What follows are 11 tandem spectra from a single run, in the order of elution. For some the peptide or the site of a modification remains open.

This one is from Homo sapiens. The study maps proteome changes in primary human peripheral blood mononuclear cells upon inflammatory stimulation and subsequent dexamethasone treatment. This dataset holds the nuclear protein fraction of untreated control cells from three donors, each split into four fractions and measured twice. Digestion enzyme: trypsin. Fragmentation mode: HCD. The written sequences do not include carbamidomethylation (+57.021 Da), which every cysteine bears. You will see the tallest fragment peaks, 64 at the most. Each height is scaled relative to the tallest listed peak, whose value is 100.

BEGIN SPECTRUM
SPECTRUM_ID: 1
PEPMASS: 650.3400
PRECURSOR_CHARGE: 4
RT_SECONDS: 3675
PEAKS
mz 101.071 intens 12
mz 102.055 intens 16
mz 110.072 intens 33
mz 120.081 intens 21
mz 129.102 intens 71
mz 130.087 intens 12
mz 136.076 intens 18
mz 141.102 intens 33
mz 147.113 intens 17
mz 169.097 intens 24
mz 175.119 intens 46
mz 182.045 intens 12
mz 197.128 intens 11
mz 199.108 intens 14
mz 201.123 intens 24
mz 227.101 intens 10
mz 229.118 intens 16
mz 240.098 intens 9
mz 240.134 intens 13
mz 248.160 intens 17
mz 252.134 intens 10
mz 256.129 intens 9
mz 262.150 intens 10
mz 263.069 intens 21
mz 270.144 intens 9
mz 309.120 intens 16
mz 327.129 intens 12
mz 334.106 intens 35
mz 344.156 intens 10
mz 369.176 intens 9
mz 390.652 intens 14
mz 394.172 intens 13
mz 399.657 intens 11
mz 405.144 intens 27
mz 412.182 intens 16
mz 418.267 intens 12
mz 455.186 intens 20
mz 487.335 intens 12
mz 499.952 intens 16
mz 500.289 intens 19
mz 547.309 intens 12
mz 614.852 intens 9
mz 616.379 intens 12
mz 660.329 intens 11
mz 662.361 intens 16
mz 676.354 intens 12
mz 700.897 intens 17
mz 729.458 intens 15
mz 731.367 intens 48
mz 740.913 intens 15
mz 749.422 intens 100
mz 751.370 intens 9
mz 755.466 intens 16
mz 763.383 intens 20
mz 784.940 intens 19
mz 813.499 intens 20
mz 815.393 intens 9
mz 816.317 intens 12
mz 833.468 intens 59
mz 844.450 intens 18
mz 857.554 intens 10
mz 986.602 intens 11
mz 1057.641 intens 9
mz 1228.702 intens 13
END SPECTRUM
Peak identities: y1+ +R = 175.119, y4+ +IAK = 487.335, y5+ +E = 616.379, y6+ +L = 729.458, y7+ +K = 857.554, y8+ +E = 986.602, y9+ +A = 1057.641, y11+ +GN = 1228.702, y11++ = 614.852, y13++ +TA = 700.897, y14++ +P = 749.422, y14+++ = 499.952, y15++ +A = 784.940, y16++ +P = 833.468, b2+ +DM[Oxidation] = 263.069, b3+ +A = 334.106, b4+ +A = 405.144, y14-NH3++ = 740.913, b9-H2O+ = 816.317, internal AAP = 240.134, internal APT-H2O = 252.134, internal PGT = 256.129, internal APT = 270.144, internal TAGN = 344.156, imm. E = 102.055, y14+++ iso1 = 500.289
Leading candidate: DM[Oxidation]AAPGTSSVPAPTAGNAEKLEIAKR (confidence 0.90)
Mass error: +7.3 ppm | Organism: Homo sapiens

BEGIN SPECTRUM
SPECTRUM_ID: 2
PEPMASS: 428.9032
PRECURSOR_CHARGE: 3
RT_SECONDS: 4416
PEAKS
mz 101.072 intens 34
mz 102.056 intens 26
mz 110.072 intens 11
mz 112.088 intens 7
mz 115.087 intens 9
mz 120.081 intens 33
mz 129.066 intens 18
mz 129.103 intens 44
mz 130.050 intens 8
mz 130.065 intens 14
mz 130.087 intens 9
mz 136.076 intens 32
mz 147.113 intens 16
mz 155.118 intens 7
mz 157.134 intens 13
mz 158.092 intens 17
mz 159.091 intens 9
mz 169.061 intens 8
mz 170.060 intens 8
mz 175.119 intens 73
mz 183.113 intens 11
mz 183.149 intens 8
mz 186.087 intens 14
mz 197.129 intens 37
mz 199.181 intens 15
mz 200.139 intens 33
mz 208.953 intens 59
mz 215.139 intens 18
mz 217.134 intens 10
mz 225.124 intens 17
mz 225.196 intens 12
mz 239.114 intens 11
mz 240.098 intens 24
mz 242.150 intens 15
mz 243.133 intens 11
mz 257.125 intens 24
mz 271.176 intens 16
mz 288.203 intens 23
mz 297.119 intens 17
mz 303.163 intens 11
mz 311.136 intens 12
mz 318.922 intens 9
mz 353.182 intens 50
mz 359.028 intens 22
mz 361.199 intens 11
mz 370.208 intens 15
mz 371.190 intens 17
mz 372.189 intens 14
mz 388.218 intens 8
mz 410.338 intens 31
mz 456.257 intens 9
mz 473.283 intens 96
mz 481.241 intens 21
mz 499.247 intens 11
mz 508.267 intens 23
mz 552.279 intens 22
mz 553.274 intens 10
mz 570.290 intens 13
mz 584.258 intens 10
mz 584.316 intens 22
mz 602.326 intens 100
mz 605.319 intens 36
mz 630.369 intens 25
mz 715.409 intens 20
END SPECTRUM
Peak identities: y1+ +R = 175.119, y2+ +L = 288.203, y4+ +GQ = 473.283, y5+ +E = 602.326, y6+ +L = 715.409, b2+ +EL = 243.133, b3+ +Q = 371.190, b4+ +Q = 499.247, b5+ +A = 570.290, y1-NH3+ = 158.092, y2-NH3+ = 271.176, y4-NH3+ = 456.257, y5-H2O+ = 584.316, b2-H2O+ = 225.124, b3-H2O+ = 353.182, b4-H2O+ = 481.241, b5-H2O+ = 552.279, a1+ = 102.056, a2+ = 215.139, internal GQ = 186.087, internal LQ = 242.150, internal QQ = 257.125, internal LQQ = 370.208, imm. Q = 101.072, imm. R-NH3 = 112.088
Leading candidate: ELQQALEGQLR (confidence 0.99)
Mass error: +3.4 ppm | Organism: Homo sapiens

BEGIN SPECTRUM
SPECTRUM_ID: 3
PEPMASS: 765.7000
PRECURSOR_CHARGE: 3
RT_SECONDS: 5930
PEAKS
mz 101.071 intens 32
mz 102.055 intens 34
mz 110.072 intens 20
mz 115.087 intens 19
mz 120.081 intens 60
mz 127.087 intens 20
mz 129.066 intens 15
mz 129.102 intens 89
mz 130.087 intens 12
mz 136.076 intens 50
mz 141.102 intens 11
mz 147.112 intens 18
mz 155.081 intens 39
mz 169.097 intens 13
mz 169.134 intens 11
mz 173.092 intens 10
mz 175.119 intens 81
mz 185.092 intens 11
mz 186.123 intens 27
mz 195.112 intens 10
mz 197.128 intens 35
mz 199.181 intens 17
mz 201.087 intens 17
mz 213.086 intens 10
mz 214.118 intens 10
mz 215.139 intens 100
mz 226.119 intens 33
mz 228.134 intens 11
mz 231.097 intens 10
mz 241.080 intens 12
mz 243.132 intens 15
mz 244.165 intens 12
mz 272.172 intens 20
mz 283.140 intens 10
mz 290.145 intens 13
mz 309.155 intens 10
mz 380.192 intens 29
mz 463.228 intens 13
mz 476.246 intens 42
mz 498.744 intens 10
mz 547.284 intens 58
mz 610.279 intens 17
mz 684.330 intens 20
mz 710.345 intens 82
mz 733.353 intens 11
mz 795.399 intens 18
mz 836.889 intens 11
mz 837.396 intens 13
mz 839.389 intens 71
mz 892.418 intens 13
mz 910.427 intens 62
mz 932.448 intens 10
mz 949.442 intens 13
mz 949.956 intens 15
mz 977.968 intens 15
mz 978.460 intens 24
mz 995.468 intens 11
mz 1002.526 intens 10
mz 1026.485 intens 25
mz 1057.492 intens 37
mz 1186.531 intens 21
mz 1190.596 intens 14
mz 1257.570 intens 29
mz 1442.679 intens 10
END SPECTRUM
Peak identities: y1+ +R = 175.119, y2+ +D = 290.145, y3++ +V = 195.112, y4+ +S = 476.246, y5+ +A = 547.284, y6+ +Y = 710.345, y7+ +E = 839.389, y8+ +A = 910.427, y9+ +F = 1057.492, y10+ +E = 1186.531, y11+ +A = 1257.570, y13+ +GK = 1442.679, y15++ +TE = 836.889, y17++ +PQ = 949.442, y18++ +G = 977.968, y19++ +P = 1026.485, b2+ +EL = 243.132, b13-NH3++ = 684.330, a1+ = 102.055, a2+ = 215.139, internal PG-CO = 127.087, internal PG = 155.081, internal AE-CO = 173.092, internal GK = 186.123, internal AE = 201.087, internal TE-H2O = 213.086, internal PQ = 226.119, internal TE = 231.097, internal GPQ = 283.140, internal PGPQ = 380.192, internal PGPQTE = 610.279, imm. Q = 101.071, imm. F = 120.081, imm. Y = 136.076, y15++ iso1 = 837.396
Leading candidate: ELPGPQTEGKAEFAEYASVDR as its M+1 isotope (confidence 0.85)
Organism: Homo sapiens

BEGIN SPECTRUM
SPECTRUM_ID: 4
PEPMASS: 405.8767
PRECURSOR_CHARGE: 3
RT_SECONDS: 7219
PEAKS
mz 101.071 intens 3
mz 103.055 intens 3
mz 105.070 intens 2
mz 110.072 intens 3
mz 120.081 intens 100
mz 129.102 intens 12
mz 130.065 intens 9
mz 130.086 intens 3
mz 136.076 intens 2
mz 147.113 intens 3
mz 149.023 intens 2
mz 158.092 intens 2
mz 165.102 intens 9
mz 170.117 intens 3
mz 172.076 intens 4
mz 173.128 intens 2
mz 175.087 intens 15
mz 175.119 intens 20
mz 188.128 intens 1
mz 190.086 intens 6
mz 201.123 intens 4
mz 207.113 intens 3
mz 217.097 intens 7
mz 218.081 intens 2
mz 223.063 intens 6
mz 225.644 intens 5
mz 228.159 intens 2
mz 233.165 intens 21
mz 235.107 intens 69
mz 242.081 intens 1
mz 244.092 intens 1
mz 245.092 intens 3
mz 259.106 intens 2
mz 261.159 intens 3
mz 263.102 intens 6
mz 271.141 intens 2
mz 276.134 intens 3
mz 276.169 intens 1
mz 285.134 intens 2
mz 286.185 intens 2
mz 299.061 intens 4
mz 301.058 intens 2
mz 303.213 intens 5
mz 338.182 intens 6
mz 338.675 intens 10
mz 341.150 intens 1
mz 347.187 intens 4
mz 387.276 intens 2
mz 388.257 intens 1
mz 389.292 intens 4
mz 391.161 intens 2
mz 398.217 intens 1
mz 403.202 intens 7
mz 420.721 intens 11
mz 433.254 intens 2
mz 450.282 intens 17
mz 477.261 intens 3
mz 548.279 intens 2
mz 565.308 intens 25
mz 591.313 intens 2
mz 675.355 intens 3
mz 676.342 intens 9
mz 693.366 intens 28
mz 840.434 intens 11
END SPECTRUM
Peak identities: y1+ +R = 175.119, y2+ +K = 303.213, y3+ +F = 450.282, y3++ = 225.644, y4+ +D = 565.308, y5+ +Q = 693.366, y5++ = 347.187, y6+ +F = 840.434, y6++ = 420.721, y7++ +L = 477.261, b2+ +DF = 263.102, y1-NH3+ = 158.092, y2-NH3+ = 286.185, y3-NH3+ = 433.254, y4-NH3+ = 548.279, y5-H2O+ = 675.355, y5-NH3+ = 676.342, y5-H2O++ = 338.182, y5-NH3++ = 338.675, b2-H2O+ = 245.092, a2+ = 235.107, internal FL-CO = 233.165, internal QD = 244.092, internal FL = 261.159, internal FQ = 276.134, internal FK = 276.169, internal FQD = 391.161, imm. Q = 101.071, imm. F = 120.081
Leading candidate: DFLFQDFKR (confidence 0.99)
Mass error: -0.1 ppm | Organism: Homo sapiens

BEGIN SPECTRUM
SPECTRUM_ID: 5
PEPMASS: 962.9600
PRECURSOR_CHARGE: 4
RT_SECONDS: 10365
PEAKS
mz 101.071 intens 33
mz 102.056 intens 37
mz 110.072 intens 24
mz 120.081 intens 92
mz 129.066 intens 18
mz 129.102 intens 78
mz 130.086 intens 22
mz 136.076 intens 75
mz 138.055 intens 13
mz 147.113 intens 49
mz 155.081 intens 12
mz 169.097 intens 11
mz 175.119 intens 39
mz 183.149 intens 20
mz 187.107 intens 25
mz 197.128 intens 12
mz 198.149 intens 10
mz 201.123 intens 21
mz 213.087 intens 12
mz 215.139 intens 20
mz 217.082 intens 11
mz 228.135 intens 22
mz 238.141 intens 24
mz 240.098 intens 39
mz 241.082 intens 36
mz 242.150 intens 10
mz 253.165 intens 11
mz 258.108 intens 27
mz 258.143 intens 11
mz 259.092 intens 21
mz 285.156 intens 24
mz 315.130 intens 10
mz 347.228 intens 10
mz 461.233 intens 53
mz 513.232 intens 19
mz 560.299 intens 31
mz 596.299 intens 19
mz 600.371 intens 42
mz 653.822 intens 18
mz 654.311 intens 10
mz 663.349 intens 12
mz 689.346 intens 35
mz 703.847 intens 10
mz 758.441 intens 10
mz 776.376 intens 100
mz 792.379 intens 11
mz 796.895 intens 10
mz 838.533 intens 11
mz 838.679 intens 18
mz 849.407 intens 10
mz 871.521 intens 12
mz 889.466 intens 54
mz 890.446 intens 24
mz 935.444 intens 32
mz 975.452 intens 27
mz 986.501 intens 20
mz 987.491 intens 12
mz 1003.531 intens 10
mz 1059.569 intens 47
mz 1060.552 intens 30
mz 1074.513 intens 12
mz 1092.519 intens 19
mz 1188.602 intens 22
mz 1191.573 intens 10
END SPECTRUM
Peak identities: y1+ +K = 147.113, y4+ +NAE = 461.233, y5+ +V = 560.299, y6+ +E = 689.346, y7+ +S = 776.376, y8+ +L = 889.466, y10+ +GL = 1059.569, y11+ +E = 1188.602, b5+ = 663.349, b6+ +E = 792.379, b7+ +G = 849.407, b9+ +KD = 1092.519, b10++ +V = 596.299, b11++ +D = 653.822, b16++ = 935.444, b31+++ = 1191.573, y1-H2O+ = 129.102, y1-NH3+ = 130.086, y2-H2O+ = 258.143, b2-NH3+ = 253.165, b9-H2O+ = 1074.513, internal VS-H2O = 169.097, internal VS = 187.107, internal LS = 201.123, internal SE = 217.082, internal EQ-H2O = 240.098, internal EE-H2O = 241.082, internal EQ = 258.108, internal EE = 259.092, internal VNA = 285.156, internal QEG = 315.130, imm. Q = 101.071, imm. E = 102.056, imm. F = 120.081, imm. Y = 136.076
Leading candidate: LRYTEEGKDVDVSVYDFEEEQQEGLLSEVNAEK as its M+1 isotope (confidence 0.90)
Organism: Homo sapiens

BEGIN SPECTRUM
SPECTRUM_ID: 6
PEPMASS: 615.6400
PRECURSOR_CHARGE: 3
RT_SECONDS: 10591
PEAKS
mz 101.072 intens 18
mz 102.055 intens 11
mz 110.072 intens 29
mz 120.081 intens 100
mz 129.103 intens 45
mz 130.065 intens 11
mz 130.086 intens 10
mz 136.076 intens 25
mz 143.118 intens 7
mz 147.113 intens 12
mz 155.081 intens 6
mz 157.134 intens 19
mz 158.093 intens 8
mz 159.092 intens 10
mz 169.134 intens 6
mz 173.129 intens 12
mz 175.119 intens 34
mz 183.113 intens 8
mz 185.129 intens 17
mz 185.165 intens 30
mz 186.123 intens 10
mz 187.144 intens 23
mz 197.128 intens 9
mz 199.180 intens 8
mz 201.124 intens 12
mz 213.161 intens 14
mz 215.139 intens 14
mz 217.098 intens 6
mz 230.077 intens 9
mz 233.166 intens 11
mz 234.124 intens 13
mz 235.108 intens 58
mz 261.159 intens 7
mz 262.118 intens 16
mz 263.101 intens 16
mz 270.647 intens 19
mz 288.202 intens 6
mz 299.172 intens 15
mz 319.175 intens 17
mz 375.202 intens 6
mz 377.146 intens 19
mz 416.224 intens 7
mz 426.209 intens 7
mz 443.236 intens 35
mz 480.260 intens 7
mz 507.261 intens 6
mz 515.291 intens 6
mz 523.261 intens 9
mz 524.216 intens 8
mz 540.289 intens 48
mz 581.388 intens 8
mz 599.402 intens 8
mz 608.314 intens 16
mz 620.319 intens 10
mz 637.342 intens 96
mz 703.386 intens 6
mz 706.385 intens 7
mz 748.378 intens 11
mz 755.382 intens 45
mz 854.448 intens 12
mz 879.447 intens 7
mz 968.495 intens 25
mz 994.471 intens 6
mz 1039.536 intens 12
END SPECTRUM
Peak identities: y1+ +R = 175.119, y4+ +PGN = 443.236, y5+ +P = 540.289, y5++ = 270.647, y6+ +P = 637.342, y6++ = 319.175, y8+ +NQ = 879.447, y9+ +N[Deamidated] = 994.471, b2+ +DF = 263.101, b3+ +N = 377.146, b4+ +F = 524.216, y1-NH3+ = 158.093, y4-NH3+ = 426.209, y5-NH3+ = 523.261, y6-NH3+ = 620.319, y7-NH3+ = 748.378, a2+ = 235.108, internal PG = 155.081, internal LT-CO = 187.144, internal LT-H2O = 197.128, internal LT = 215.139, internal N[Deamidated]N = 230.077, internal FL-CO = 233.166, internal FN-CO = 234.124, internal FL = 261.159, internal FN = 262.118, internal NFL = 375.202, imm. Q = 101.072, imm. F = 120.081
Leading candidate: DFNFLTLN[Deamidated]NQPPPGNR (confidence 0.50); DFNFLTLNNQPPPGNR as its M+1 isotope (confidence 0.30)
The 1 Da shift has two readings: isotope or deamidation.
Organism: Homo sapiens

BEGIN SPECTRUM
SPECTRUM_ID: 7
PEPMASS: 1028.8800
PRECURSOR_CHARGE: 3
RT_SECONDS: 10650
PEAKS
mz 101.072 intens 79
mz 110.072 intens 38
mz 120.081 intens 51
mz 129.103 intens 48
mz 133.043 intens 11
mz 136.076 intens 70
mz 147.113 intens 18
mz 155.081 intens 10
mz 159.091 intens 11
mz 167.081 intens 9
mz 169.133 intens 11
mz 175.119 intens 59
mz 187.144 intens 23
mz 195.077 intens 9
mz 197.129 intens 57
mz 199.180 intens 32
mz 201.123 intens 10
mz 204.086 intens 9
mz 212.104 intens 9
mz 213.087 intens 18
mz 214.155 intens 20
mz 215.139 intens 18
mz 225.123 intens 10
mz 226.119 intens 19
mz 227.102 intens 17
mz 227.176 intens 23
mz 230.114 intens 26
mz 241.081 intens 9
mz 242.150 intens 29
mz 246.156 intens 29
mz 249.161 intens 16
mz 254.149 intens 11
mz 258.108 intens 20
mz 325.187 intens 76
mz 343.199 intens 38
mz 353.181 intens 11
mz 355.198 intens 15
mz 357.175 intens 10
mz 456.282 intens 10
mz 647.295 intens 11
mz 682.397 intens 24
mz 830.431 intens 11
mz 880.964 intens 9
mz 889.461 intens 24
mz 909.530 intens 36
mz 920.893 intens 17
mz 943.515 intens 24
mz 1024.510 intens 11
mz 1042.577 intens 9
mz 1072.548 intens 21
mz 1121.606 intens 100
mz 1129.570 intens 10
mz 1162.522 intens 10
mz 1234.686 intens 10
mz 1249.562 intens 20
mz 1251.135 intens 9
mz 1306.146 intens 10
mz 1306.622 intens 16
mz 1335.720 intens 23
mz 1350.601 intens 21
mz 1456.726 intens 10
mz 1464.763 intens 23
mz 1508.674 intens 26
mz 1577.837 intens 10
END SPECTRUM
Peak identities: y1+ +R = 175.119, y6+ = 682.397, y8+ +NL = 909.530, y10+ +PD = 1121.606, y11+ +L = 1234.686, y12+ +T = 1335.720, y13+ +E = 1464.763, y14+ +L = 1577.837, y20++ = 1129.570, b2+ +LT = 215.139, b3+ +Q = 343.199, b4+ +L = 456.282, y23-NH3++ = 1306.146, b2-H2O+ = 197.129, b3-H2O+ = 325.187, a2+ = 187.144, imm. Q = 101.072, imm. H = 110.072
Leading candidate: LTQLQELDLSNNHLETLPDNLGLSHLR as its M+1 isotope (confidence 0.65); LTQLQELDLSNN[Deamidated]HLETLPDNLGLSHLR (confidence 0.15); LTQLQELDLSN[Deamidated]NHLETLPDNLGLSHLR (confidence 0.10)
Organism: Homo sapiens

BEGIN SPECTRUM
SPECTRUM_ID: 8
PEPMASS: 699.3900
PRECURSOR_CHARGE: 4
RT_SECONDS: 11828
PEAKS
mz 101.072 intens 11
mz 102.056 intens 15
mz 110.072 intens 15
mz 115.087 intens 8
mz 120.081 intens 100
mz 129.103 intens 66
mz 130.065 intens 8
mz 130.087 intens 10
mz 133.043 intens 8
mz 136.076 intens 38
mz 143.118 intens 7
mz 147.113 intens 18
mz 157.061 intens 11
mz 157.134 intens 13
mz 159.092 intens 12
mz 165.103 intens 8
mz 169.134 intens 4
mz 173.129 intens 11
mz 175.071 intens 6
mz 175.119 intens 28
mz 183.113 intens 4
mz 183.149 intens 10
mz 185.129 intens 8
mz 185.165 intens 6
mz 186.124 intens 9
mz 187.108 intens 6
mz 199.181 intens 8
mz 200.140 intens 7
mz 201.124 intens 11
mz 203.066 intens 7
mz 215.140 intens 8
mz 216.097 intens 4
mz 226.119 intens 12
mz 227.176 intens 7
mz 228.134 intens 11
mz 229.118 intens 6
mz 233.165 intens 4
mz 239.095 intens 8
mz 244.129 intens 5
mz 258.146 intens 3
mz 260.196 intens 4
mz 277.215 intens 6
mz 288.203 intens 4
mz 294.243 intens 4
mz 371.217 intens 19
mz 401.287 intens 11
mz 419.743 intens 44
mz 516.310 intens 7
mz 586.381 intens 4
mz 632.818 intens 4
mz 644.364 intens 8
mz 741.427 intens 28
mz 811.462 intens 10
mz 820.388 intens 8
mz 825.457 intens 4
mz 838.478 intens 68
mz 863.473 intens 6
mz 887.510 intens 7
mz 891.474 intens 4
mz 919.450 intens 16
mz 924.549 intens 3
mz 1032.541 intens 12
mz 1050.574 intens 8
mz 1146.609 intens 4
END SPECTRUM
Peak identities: y1+ +R = 175.119, y2+ +L = 288.203, y3+ +I = 401.287, y4+ +D = 516.310, y5+ +Q = 644.364, y6+ +P = 741.427, y6++ = 371.217, y7+ +P = 838.478, y7++ = 419.743, y15++ = 825.457, b8+ = 820.388, b9+ +V = 919.450, b10+ +L = 1032.541, a2+ = 115.087, internal GK = 186.124, internal LI-CO = 199.181, internal EV-CO = 201.124, internal PQ = 226.119, internal LI = 227.176, internal EV = 229.118, internal DK = 244.129, internal KE = 258.146, imm. Q = 101.072, imm. E = 102.056, imm. F = 120.081
Leading candidate: AAFGKESEVLIGN[Deamidated]LGDKLIPPQDILR (confidence 0.90)
Mass error: +1.2 ppm | Organism: Homo sapiens

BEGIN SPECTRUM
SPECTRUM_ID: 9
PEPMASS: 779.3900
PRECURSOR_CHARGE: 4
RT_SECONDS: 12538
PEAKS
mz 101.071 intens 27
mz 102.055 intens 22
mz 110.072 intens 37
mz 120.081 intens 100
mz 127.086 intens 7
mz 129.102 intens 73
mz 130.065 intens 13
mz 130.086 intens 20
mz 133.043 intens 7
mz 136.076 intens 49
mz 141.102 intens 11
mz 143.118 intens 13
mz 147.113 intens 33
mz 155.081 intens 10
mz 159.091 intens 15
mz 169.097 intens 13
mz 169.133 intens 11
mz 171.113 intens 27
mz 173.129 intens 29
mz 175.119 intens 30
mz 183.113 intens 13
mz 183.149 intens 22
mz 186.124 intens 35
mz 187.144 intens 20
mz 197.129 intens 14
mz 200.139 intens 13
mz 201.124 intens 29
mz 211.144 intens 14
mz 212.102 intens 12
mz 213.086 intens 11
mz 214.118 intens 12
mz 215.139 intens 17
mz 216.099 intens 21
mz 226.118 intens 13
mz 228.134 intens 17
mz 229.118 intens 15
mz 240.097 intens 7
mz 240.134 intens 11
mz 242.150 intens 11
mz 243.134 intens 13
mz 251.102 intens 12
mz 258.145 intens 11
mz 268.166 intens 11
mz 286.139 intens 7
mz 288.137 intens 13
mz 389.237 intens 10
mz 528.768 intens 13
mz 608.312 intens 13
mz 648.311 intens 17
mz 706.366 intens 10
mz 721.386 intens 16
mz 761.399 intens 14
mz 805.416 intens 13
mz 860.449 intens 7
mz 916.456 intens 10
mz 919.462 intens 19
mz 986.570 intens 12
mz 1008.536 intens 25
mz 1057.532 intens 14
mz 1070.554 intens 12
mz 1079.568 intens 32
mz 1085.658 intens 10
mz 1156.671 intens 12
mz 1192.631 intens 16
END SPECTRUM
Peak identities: y1+ +K = 147.113, y3+ +LE = 389.237, y6+ +TTD = 706.366, y7+ +V = 805.416, y8+ +N = 919.462, y9++ +H = 528.768, b2+ +LG = 171.113, y1-H2O+ = 129.102, y1-NH3+ = 130.086, y2-H2O+ = 258.145, a2+ = 143.118, imm. Q = 101.071, imm. E = 102.055, imm. H = 110.072, imm. F = 120.081
Leading candidate: LGVSQQTIFSVFHN[Deamidated]DAAELHNVTTDLEK (confidence 0.35); LGVSQQ[Deamidated]TIFSVFHNDAAELHNVTTDLEK (confidence 0.25); LGVSQ[Deamidated]QTIFSVFHNDAAELHNVTTDLEK (confidence 0.25)
The site of the modification is ambiguous.
Organism: Homo sapiens

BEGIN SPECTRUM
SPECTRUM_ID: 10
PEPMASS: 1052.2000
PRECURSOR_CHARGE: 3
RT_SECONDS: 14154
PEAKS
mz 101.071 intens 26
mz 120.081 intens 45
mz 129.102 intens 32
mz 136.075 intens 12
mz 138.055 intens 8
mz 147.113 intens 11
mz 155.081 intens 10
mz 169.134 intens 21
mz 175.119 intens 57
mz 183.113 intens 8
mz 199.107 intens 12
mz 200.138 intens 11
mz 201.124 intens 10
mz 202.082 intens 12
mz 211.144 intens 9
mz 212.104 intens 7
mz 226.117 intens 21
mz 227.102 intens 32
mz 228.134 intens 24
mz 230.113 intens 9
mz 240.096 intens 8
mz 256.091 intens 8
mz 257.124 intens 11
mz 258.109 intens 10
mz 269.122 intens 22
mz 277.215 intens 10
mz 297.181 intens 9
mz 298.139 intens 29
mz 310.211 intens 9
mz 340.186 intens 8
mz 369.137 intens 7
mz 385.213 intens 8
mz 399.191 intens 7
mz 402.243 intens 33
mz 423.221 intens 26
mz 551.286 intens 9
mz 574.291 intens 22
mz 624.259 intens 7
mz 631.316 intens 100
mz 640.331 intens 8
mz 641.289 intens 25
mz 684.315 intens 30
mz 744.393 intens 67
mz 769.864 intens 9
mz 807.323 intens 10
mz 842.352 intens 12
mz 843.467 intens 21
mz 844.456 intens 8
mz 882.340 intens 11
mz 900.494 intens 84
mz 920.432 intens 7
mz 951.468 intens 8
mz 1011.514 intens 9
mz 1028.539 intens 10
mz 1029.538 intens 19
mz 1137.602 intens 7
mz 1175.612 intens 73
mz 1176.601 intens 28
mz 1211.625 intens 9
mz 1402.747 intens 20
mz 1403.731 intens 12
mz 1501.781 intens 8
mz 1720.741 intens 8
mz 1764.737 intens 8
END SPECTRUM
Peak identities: y1+ +R = 175.119, y3+ +NI = 402.243, y5+ +GD = 574.291, y6+ +G = 631.316, y7+ +I = 744.393, y8+ +V = 843.467, y9+ +G = 900.494, y10+ +Q = 1028.539, y11+ +F = 1175.612, y13+ +NI = 1402.747, b2+ +SN = 202.082, b8+ = 842.352, y3-NH3+ = 385.213, y10-NH3+ = 1011.514, y22-H2O++ = 1211.625, internal VT-H2O = 183.113, internal PE-CO = 199.107, internal LN-CO = 200.138, internal VT = 201.124, internal NP = 212.104, internal QP = 226.117, internal PE = 227.102, internal LN = 228.134, internal EQ-CO = 230.113, internal EQ-H2O = 240.096, internal EQ = 258.109, internal PEA = 298.139, internal PEATNQ = 641.289, internal PVTEQE = 684.315, imm. Q = 101.071, imm. F = 120.081, y10+ iso1 = 1029.538
Leading candidate: SNPEATNQPVTEQEILNIFQGVIGGDNIR as its M+1 isotope (confidence 0.90)
Organism: Homo sapiens

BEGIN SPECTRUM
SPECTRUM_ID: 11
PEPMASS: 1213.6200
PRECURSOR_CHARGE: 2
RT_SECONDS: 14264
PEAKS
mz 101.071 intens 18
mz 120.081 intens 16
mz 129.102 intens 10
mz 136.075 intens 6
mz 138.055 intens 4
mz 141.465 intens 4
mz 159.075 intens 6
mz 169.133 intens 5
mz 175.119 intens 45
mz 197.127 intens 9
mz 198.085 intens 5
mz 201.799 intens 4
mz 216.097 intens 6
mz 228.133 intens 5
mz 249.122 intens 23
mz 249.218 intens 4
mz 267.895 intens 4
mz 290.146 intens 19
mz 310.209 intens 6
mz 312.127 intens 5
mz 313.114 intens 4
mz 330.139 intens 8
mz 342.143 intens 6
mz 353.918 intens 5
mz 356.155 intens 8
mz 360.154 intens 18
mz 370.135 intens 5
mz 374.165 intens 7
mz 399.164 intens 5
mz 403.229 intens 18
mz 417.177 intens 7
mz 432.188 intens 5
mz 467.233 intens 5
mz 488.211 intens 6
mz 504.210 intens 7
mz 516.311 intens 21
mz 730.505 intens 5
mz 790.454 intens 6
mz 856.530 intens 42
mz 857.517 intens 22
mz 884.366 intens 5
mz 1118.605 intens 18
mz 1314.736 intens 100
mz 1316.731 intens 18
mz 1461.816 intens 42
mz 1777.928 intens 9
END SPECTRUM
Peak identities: y1+ +R = 175.119, y2+ +D = 290.146, y3+ +L = 403.229, y4+ +L = 516.311, y7+ +NLL = 856.530, y9+ +FD = 1118.605, y11+ +PV = 1314.736, y12+ +F = 1461.816, b3-H2O+ = 360.154, b4-H2O+ = 417.177, b5-H2O+ = 504.210, a2+ = 249.122, internal TG = 159.075, internal PV-CO = 169.133, internal PV = 197.127, internal SQ-H2O = 198.085, internal SQ = 216.097, internal NL = 228.133, internal TGSQ = 374.165, imm. Q = 101.071, imm. F = 120.081
Leading candidate: EFTGSQN[Deamidated]SIFPVFDNLLLLDR (confidence 0.50); EFTGSQ[Deamidated]NSIFPVFDNLLLLDR (confidence 0.25); EFTGSQNSIFPVFDNLLLLDR as its M+1 isotope (confidence 0.15)
Organism: Homo sapiens